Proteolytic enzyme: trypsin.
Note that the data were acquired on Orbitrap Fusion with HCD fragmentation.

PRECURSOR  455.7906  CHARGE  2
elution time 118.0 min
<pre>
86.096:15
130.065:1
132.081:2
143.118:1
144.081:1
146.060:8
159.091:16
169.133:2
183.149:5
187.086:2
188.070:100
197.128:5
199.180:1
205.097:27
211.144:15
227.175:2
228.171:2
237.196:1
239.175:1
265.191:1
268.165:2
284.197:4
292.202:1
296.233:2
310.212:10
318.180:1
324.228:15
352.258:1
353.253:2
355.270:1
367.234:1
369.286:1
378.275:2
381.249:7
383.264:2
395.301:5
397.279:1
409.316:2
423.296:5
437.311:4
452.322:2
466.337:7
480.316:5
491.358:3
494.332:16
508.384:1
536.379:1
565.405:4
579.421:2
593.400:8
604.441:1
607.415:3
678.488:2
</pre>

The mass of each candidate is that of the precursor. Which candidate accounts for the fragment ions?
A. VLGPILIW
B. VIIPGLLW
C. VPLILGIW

Answer: C, VPLILGIW. The b and y ions that match come to 5 for A, 5 for B and 7 for C.

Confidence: 99%
Ions assigned:
m/z 86.10: imm(L/I)
m/z 159.09: imm(W)
m/z 169.13: a2
m/z 187.09: y1-H2O
m/z 197.13: b2
m/z 205.10: y1
m/z 284.20: internal-ILG
m/z 292.20: b3-H2O
m/z 310.21: b3
m/z 318.18: y2
m/z 324.23: internal-PLI
m/z 395.30: a4
m/z 397.28: internal-LILG
m/z 423.30: b4
m/z 437.31: internal-PLIL
m/z 494.33: internal-PLILG
m/z 508.38: a5
m/z 536.38: b5
m/z 565.41: a6
m/z 593.40: b6
m/z 607.42: internal-PLILGI